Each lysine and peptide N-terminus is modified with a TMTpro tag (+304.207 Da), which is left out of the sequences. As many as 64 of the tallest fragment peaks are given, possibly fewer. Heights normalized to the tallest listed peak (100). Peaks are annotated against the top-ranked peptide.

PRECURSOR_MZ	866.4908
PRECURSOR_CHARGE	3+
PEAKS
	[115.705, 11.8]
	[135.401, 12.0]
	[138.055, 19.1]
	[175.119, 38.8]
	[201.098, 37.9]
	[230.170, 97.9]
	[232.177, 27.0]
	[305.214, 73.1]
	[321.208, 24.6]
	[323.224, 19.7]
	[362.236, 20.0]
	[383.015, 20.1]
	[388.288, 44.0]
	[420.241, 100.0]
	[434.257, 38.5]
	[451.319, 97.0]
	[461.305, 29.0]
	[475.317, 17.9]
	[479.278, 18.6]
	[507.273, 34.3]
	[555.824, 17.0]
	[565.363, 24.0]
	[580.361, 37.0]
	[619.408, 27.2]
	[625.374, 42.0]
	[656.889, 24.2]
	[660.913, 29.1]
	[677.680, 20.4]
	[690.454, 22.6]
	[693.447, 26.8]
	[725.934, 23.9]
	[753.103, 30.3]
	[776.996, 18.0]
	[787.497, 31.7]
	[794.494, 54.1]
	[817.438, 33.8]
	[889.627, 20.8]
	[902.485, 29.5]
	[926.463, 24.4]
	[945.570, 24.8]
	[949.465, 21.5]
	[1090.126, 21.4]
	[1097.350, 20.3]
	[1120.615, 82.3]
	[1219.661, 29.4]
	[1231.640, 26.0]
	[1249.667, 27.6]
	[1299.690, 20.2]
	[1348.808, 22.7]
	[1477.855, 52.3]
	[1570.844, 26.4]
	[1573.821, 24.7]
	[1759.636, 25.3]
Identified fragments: 451.319 (y1), 580.361 (y2), 693.447 (y3), 794.494 (y4), 1120.615 (y7), 1249.667 (y8), 420.241 (b1), 507.273 (b2), 817.438 (b5), 625.374 (b6(2+)), 1348.808 (b7), 1477.855 (b8), 902.485 (b11(2+)), 1231.640 (y8-H2O), 479.278 (a2), 305.214 (cleaved tag)
Suggested sequence: DSPVNKVEPNDTLEK (high)
Modifications: only the fixed ones | Monoisotopic mass: 2596.4530 Da | Organism: Mus musculus | Measured neutral mass: 2596.451 Da

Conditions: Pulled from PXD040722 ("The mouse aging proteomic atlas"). Sample origin: Mus musculus. Recorded for this sample: strain: C57BL/6J; genotype: wild type; mixed in run: ages 6, 15, 24 and 30 months. Proteins were proteolysed with trypsin. Spectra from Orbitrap Fusion Lumos.